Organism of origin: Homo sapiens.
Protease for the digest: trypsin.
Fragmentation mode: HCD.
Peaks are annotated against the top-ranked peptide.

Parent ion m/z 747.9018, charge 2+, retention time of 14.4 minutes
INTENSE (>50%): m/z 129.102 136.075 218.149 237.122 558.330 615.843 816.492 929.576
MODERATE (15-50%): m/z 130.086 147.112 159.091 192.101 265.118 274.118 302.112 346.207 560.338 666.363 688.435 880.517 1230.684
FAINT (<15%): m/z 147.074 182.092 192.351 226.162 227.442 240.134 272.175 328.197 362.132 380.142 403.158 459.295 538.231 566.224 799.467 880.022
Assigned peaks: y(1) +K at 147.11, y(2) +A at 218.15, y(3) +Q at 346.21, y(4) +I at 459.30, y(5) +T at 560.34, y(6) +K at 688.44, y(7) +Q at 816.49, y(8) +I at 929.58, y(9)++ +W at 558.33, y(10) +N[Deamidated] at 1230.68, y(10)++ at 615.84, y(11)++ +T at 666.36, b(2) +YT at 265.12, b(3) +N[Deamidated] at 380.14, b(4) +W at 566.22, y(1)-H2O at 129.10, y(1)-NH3 at 130.09, y(3)-H2O at 328.20, y(7)-NH3 at 799.47, b(3)-H2O at 362.13, a(2) at 237.12, a(4) at 538.23, int(N[Deamidated]W-CO) at 274.12, int(N[Deamidated]W) at 302.11, int(TN[Deamidated]W) at 403.16, immonium Y at 136.08, immonium W at 159.09
Best hit: YTN[Deamidated]WIQKTIQAK
Match probability: 99%
Modifications: deamidation on N3; Error: +0.8 ppm; Observed mass: 1493.789 Da; Stretches of unproven order: none